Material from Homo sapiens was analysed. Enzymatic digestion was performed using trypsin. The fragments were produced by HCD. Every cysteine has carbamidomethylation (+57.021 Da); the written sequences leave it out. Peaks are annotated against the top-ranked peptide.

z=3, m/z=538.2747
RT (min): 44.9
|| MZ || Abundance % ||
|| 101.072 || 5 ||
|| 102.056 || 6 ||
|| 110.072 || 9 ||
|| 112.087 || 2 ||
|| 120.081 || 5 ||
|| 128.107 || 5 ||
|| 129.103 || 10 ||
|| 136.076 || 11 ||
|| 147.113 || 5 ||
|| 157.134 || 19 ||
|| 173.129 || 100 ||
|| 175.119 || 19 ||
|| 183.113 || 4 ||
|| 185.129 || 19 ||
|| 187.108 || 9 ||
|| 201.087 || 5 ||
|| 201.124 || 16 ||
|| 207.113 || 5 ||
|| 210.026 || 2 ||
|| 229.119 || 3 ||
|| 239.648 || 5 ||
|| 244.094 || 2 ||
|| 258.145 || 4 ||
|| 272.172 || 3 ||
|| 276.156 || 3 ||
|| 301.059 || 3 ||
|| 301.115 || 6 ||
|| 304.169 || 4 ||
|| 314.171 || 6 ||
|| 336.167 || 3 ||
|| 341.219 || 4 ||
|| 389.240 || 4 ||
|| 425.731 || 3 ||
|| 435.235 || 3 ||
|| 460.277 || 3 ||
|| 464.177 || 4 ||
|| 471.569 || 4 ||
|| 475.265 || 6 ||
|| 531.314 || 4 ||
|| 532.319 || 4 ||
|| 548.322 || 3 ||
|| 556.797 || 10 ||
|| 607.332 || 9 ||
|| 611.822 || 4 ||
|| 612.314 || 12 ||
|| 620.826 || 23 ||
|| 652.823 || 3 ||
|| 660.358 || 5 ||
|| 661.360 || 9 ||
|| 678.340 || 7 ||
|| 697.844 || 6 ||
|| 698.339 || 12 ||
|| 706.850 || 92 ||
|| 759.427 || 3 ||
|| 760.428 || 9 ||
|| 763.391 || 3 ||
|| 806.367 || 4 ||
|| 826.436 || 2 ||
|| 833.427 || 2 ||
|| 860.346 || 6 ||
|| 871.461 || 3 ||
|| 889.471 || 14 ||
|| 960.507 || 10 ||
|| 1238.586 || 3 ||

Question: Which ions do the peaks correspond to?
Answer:
175.12  y1 +R
239.65  y3 2+ +FR
607.33  y4 +E
304.17  y4 2+
425.73  y6 2+ +KD
475.27  y7 2+ +V
556.80  y8 2+ +Y
620.83  y9 2+ +Q
678.34  y10 2+ +D
706.85  y11 2+ +G
471.57  y11 3+
763.39  y12 2+ +L
201.12  b2 +SL
258.15  b3 +G
460.28  y3-H2O
833.43  y6-NH3
611.82  y9-H2O 2+
612.31  y9-NH3 2+
697.84  y11-H2O 2+
698.34  y11-NH3 2+
183.11  b2-H2O
173.13  a2
244.09  DQ internal
301.12  GDQ internal
464.18  GDQY internal
101.07  imm Q
102.06  imm E
112.09  imm R-NH3
120.08  imm F
136.08  imm Y

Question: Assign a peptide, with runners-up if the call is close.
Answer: SLGDQYVKDEFRR [0.99]